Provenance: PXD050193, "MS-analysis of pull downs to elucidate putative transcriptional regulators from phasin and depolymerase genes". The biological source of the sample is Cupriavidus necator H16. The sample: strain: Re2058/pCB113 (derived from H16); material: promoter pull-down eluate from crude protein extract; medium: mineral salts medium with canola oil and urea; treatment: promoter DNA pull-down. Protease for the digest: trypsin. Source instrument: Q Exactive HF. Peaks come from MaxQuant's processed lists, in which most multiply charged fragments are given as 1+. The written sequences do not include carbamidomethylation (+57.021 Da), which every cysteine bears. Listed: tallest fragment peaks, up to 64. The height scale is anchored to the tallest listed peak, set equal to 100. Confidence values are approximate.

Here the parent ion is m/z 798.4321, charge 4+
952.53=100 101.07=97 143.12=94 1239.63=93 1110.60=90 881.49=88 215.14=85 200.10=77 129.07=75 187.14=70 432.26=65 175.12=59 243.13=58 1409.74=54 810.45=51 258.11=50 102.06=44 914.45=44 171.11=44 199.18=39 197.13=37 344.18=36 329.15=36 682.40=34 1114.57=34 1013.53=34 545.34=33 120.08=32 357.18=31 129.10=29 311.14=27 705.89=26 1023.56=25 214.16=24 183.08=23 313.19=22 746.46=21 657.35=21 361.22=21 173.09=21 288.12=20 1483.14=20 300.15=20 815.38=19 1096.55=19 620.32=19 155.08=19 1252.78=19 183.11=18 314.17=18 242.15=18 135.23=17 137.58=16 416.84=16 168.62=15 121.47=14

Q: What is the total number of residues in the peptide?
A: 31 residues in total.

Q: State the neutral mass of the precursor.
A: Subtract 1.00728 from the m/z and multiply the result by 4: 3189.699 Da.

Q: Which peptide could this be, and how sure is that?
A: GAEVNKTDVVTLEAQLLGIESAAAQHIASVR (99%)

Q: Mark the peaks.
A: a(2) (101.07), E immonium (102.06), b(2) (129.07), LG-CO internal (143.12), LG internal (171.11), y(1) (175.12), TL-CO internal (187.14), TL-H2O internal (197.13), AQ internal (200.10), QL-CO internal (214.16), TL internal (215.14), QL internal (242.15), LE internal (243.13), b(3) (258.11), ESA internal (288.12), AEV internal (300.15), EAQ-H2O internal (311.14), AQL internal (313.19), DVV internal (314.17), EAQ internal (329.15), TLE internal (344.18), b(4) (357.18), y(3) (361.22), y(4) (432.26), y(5) (545.34), y(12)^2+ (620.32), y(6) (682.40), y(7) (810.45), b(8) (815.38), y(8) (881.49), b(9) (914.45), y(9) (952.53), b(10) (1013.53), y(10) (1023.56), b(11)-H2O (1096.55), y(11) (1110.60), b(11) (1114.57), y(12) (1239.63), y(14) (1409.74)

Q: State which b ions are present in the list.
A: b2, b3, b4, b8, b9, b10 and b11.

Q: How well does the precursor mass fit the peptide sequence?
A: The calculated value is m/z 798.4321, and the resulting error is 0.0 ppm.

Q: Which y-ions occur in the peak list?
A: y1, y3, y4, y5, y6, y7, y8, y9, y10, y11, y12 and y14.